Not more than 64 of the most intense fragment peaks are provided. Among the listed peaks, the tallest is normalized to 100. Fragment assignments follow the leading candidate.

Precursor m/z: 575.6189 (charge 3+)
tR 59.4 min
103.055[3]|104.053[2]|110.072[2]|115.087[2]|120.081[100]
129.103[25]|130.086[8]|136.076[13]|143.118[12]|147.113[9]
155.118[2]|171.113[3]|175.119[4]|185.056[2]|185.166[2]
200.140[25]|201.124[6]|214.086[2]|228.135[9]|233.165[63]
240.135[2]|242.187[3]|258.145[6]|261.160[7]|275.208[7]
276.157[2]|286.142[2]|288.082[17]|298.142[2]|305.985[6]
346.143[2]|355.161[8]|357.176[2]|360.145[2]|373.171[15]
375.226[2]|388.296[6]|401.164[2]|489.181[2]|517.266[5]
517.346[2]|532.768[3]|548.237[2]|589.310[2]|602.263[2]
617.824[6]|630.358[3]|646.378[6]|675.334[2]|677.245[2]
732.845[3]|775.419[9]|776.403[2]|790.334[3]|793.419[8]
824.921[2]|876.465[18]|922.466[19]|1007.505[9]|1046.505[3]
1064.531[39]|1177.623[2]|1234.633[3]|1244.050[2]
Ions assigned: 120.081: Imm-F, 233.165: a2, 1064.531: y9, 129.103: y1-18, 876.465: y7, 288.082: int(DN(+0.98)G), 143.118: int(GI-28), 147.113: y1, 228.135: int(GIG), 1007.505: y8, 775.419: y6, 130.086: y1-17, 275.208: y2, 261.160: b2, 617.824: y11^2, 646.378: y5, 388.296: y3, 732.845: y13^2, 532.768: y9^2, 171.113: int(GI), 1234.633: y11, 242.187: int(IK), 1177.623: y10, 104.053: Imm-M, 489.181: int(TEEE), 589.310: y10^2, 675.334: y12^2, 401.164: int(IDN(+0.98)G), 286.142: int(N(+0.98)GI), 548.237: b5
First choice: FIDN(+0.98)GIGMTEEEIKK [99%]
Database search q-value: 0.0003
From protein: Heat shock protein 90 (Heat shock protein HtpG)(High temperature protein G) (htpG, Q18D10)
Residues: 77-91
Protein's organism: Clostridioides difficile
Residues the ladder does not order: F1-I2

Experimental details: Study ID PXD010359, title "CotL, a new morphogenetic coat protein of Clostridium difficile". Sample origin: Clostridioides difficile 630. Recorded for this sample: strain: 630; material: spores; extract: total spore proteins, urea 8 M. Protease for the digest: trypsin. Spectra from Q Exactive HF, fragmentation method HCD.